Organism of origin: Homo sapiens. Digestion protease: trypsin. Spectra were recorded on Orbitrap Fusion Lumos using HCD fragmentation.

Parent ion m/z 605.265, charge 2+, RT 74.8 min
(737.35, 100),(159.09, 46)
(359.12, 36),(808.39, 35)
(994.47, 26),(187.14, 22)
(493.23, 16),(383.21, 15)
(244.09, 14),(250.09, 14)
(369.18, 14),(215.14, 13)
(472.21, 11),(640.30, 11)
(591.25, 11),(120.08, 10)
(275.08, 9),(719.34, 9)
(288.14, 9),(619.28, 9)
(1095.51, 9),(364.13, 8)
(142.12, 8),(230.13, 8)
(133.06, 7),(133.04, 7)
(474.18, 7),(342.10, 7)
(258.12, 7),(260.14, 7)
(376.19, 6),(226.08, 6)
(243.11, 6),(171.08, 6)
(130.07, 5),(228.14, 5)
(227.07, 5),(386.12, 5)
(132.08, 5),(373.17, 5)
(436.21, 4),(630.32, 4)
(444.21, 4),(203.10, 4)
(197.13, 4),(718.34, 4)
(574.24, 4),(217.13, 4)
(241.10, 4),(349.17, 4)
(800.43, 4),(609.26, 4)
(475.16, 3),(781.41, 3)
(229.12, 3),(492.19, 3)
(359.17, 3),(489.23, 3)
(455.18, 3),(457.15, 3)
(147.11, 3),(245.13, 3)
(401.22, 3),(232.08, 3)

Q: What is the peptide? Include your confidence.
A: DQDLFVQNC(cam)A (99%)

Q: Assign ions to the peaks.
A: y_2 at 250.09, y_3 at 364.13, y_4 at 492.19, b_2 at 244.09, b_3 at 359.12, b_4 at 472.21, b_5 at 619.28, b_6 at 718.34, y_2-H2O at 232.08, y_4-H2O at 474.18, y_4-NH3 at 475.16, b_2-H2O at 226.08, b_2-NH3 at 227.07, b_3-NH3 at 342.10, b_4-NH3 at 455.18, a_4 at 444.21, int(DLF) at 376.19, imm(F) at 120.08, imm(C(cam)) at 133.04